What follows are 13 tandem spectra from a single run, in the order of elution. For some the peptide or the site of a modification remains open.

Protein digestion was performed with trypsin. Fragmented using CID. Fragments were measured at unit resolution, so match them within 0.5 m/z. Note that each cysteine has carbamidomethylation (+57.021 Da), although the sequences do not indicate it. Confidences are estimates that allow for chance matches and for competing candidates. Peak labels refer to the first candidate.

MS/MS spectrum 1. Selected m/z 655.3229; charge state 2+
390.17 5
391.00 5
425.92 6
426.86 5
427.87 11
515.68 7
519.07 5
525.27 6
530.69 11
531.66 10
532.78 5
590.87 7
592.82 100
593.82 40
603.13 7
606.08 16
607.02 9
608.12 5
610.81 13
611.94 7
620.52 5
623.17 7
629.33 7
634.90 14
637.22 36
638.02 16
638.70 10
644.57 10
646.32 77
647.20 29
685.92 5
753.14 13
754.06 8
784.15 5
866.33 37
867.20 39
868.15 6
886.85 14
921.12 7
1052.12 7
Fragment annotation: 390.17 y3 | 425.92 b4-H2O | 519.07 y4 | 590.87 y10²⁺ | 606.08 y5 | 646.32 prec-H2O²⁺ | 753.14 y6 | 866.33 y7
Peptide call: EKADLFSESQR
Confidence: near certain
Theoretical neutral mass: 1308.6310 Da; Bonds covered: 6 of 10

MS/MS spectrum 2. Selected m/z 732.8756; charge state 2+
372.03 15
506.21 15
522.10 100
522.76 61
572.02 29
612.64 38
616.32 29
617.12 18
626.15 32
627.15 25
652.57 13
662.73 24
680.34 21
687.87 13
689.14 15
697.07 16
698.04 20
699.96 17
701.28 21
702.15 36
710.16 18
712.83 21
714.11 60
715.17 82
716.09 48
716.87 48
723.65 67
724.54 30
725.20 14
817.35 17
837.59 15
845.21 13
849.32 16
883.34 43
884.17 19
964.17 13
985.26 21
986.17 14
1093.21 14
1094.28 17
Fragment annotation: 372.03 b4 | 723.65 prec-H2O²⁺ | 817.35 y7
Peptide call: KGADEFTQQALTR
Confidence: very likely
Theoretical neutral mass: 1463.7369 Da; Bonds covered: 2 of 12

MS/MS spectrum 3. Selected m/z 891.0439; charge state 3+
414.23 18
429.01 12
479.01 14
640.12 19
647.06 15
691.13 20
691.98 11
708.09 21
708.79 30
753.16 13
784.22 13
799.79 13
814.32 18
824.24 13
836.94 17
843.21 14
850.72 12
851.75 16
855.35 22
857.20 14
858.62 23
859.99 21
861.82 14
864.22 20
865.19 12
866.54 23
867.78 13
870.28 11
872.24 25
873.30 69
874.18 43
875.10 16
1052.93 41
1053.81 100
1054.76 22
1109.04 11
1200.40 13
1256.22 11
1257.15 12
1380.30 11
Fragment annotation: 640.12 y5 | 708.79 y12²⁺ | 753.16 y6 | 814.32 y14²⁺ | 824.24 y7 | 843.21 b15²⁺ or y21³⁺ | 1053.81 y18²⁺ | 1109.04 y19-H2O²⁺
Peptide call: SGEYEPEDHPDPDTDYALAQEHR
Confidence: very likely
Theoretical neutral mass: 2670.1106 Da; Bonds covered: 6 of 22

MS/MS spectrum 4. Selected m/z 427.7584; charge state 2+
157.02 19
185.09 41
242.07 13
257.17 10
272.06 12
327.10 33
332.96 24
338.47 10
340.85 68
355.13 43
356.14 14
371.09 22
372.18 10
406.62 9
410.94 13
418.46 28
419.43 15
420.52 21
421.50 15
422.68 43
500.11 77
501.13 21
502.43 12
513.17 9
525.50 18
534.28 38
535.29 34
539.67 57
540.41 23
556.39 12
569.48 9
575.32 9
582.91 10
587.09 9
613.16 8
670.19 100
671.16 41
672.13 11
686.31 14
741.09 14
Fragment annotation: 157.02 a2 | 185.09 b2 | 242.07 b3 | 272.06 y2 | 355.13 b4 | 356.14 b4 isotope | 371.09 y3 | 418.46 prec-H2O²⁺ | 500.11 y4 | 501.13 y4 isotope | 613.16 y5 | 670.19 y6 | 671.16 y6 isotope
Peptide call: IAGIEVPR
Confidence: near certain
Theoretical neutral mass: 853.5022 Da; Bonds covered: 5 of 7

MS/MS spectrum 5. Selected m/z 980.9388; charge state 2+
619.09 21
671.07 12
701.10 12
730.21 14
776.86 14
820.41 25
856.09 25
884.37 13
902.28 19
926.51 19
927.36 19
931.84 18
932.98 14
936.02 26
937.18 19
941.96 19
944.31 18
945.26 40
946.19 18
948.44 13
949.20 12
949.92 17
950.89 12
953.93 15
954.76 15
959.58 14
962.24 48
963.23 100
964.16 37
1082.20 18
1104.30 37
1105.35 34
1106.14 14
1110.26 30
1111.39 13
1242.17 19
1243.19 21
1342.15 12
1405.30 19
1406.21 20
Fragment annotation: 619.09 y7 | 701.10 b6-H2O | 776.86 y14²⁺ | 884.37 y9 | 962.24 b8-H2O | 1082.20 y11 | 1242.17 y12 | 1342.15 b11 | 1405.30 y13 | 1406.21 y13 isotope
Peptide call: GTYSFYCTPHQGAGMVGK
Confidence: very likely
Theoretical neutral mass: 1959.8608 Da; Bonds covered: 6 of 17

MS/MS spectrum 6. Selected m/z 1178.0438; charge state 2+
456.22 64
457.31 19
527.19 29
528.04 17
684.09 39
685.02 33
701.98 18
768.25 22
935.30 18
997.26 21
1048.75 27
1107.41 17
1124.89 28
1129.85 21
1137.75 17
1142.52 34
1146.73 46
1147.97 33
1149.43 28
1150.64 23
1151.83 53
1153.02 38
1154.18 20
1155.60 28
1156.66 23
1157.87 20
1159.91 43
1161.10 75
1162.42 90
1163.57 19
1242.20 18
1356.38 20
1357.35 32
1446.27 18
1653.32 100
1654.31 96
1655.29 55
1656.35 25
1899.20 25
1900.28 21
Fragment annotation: 456.22 y4 | 457.31 y4 isotope | 527.19 y5 | 684.09 b6-H2O | 701.98 b6 | 768.25 y7 | 997.26 y10 | 1048.75 y20²⁺ | 1356.38 y13
Peptide call: EEEENAPAEDEDTGAQIAPIVK
Confidence: very likely
Theoretical neutral mass: 2354.0761 Da; Bonds covered: 7 of 21

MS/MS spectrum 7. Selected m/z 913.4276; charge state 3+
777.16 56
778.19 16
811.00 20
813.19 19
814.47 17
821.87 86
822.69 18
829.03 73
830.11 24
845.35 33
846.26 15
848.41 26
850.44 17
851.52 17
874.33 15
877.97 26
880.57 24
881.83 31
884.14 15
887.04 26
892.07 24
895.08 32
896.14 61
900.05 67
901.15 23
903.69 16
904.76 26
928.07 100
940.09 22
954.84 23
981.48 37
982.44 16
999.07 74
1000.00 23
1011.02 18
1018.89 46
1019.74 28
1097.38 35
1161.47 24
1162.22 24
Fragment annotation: 777.16 y6 | 778.19 y6 isotope | 829.03 b15²⁺ | 848.41 y14²⁺ | 900.05 b17²⁺ | 954.84 y16²⁺ | 981.48 b18²⁺ | 1018.89 y17²⁺ | 1097.38 y19²⁺ | 1161.47 y20²⁺
Peptide call: VSTEEGVEVIM(ox)EHEAAAYPFTQER
Confidence: very likely
Theoretical neutral mass: 2737.2541 Da; Bonds covered: 8 of 23

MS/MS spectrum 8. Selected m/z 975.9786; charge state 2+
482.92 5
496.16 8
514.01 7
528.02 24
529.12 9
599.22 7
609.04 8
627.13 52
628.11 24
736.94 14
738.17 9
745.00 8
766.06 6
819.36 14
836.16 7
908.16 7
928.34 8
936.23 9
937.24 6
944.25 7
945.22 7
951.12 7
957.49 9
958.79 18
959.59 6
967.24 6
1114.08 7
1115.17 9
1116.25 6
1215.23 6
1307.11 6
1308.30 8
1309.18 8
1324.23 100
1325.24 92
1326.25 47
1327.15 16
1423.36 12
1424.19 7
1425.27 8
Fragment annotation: 528.02 b5 | 529.12 b5 isotope | 736.94 y6 | 836.16 y7 | 1114.08 y9 | 1115.17 b10 | 1116.25 b10 isotope | 1423.36 y12 | 1424.19 y12 isotope
Peptide call: ADIEVIPVDYVNTAM(ox)ER
Confidence: very likely
Theoretical neutral mass: 1949.9404 Da; Bonds covered: 4 of 16

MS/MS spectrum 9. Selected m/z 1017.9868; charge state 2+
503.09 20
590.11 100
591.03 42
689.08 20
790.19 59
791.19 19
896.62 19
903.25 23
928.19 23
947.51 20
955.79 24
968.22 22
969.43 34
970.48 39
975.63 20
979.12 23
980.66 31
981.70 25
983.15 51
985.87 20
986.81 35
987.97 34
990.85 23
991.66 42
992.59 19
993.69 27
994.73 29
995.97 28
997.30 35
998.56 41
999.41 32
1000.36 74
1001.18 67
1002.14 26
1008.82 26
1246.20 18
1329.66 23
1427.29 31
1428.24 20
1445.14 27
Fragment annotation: 503.09 y4 | 590.11 y5 | 591.03 y5 isotope | 790.19 y7 | 791.19 y7 isotope | 903.25 y8 | 1008.82 prec-H2O²⁺
Peptide call: DELLESGMADALTVSAEQR
Confidence: very likely
Theoretical neutral mass: 2033.9575 Da; Bonds covered: 4 of 18

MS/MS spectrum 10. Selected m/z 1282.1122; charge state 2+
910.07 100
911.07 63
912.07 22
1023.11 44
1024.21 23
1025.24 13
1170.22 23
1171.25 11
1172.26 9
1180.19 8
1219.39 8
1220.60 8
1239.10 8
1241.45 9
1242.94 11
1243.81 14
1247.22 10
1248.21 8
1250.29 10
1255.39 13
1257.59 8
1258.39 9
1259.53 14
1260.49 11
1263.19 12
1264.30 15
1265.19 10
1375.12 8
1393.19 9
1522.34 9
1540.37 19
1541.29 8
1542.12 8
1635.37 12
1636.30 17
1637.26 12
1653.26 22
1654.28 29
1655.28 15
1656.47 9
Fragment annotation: 910.07 y7 | 911.07 y7 isotope | 1023.11 y8 | 1024.21 y8 isotope | 1170.22 y9 | 1171.25 y9 isotope | 1263.19 b12-NH3 | 1393.19 b13 | 1522.34 b14-H2O | 1540.37 b14 | 1541.29 b14 isotope
Peptide call: AAEMITQTFGETLFLPETECFK
Confidence: toss-up

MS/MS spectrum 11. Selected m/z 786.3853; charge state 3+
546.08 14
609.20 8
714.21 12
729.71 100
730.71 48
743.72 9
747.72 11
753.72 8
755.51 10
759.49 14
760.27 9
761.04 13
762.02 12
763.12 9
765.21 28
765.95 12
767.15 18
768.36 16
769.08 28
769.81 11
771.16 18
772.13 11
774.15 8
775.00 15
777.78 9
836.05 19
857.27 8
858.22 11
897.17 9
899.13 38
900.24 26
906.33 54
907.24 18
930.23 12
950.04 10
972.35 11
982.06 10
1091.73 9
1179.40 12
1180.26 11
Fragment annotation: 546.08 b4 | 729.71 y13²⁺ | 771.16 b7 | 772.13 b7 isotope | 836.05 y8 | 858.22 y16²⁺ | 899.13 b8 | 900.24 b8 isotope | 906.33 y17²⁺ | 1091.73 b20²⁺
Peptide call: LVWFPGAQPPEWLDGSMVGDR
Confidence: very likely
Theoretical neutral mass: 2356.1310 Da; Bonds covered: 6 of 20

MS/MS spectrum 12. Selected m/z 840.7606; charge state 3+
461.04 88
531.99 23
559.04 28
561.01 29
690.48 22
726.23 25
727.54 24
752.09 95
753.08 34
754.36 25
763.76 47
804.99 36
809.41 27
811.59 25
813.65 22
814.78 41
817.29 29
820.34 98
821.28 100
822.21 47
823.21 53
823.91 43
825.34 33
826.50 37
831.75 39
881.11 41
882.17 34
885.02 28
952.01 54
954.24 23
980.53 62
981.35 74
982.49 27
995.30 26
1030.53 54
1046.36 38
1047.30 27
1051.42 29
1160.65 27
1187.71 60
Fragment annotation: 461.04 y4 | 531.99 y5 | 561.01 b6 | 726.23 b16-H2O²⁺ | 752.09 y7 | 753.08 y7 isotope | 763.76 b17²⁺ | 820.34 b18²⁺ | 881.11 y8 | 885.02 b19²⁺ | 952.01 y19²⁺ | 980.53 y20²⁺ | 995.30 b21²⁺ | 1030.53 b22²⁺ | 1046.36 y21²⁺ | 1051.42 y10 | 1160.65 y24²⁺ | 1187.71 b25²⁺
Peptide call: SLASAMGPAAVELLSAGIEGYADQAK
Confidence: very likely
Theoretical neutral mass: 2519.2578 Da; Bonds covered: 11 of 25

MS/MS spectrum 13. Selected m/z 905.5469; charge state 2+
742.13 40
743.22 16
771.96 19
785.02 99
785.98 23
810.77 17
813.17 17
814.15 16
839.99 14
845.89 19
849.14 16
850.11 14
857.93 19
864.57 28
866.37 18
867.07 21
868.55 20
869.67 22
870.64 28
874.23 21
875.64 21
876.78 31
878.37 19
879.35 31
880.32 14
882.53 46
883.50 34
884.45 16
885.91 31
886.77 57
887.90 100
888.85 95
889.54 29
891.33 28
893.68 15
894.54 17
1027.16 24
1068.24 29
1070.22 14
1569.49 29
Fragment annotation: 742.13 y8 | 743.22 y8 isotope | 785.02 y16²⁺ | 813.17 y9 | 1027.16 y11 | 1068.24 b10
Peptide call: IQPVFVVDVAGAIVAALK
Confidence: very likely
Theoretical neutral mass: 1809.0764 Da; Bonds covered: 4 of 17